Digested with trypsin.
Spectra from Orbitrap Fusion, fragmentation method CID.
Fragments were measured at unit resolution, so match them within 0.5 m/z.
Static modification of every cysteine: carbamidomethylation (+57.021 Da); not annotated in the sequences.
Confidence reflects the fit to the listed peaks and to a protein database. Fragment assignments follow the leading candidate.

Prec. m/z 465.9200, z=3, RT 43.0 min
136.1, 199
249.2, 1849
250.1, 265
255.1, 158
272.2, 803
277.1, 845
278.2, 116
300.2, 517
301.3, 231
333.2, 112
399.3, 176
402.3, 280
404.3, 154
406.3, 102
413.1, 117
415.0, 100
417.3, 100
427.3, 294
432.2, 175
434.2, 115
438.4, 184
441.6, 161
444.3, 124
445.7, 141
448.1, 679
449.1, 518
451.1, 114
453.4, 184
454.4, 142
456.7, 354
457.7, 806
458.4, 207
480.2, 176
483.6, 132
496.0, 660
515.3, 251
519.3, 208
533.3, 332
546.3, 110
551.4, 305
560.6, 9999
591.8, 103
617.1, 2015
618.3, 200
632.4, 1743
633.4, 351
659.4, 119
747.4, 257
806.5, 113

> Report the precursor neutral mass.
A neutral mass of 1394.738 Da follows from (m/z − 1.00728) × 3.

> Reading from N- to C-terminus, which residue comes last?
Lysine (K)

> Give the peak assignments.
y4 (402.3), y5 +I (515.3), y9^2 (496.0), y10^2 +E (560.6), y11^2 +L (617.1), b2 +YL (277.1), y10-H2O^2 (551.4), a2 (249.2)

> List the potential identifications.
YLEDRGFITPGK
Probability correct: 99%

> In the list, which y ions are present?
y4, y5, y9, y10 and y11.

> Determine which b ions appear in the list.
b2.

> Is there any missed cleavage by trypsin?
The missed-cleavage count is 1, with no cut after R5.

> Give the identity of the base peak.
The identity of the m/z 560.6 peak is y10^2: the last 10 residues (EDRGFITPGK), charge 2+.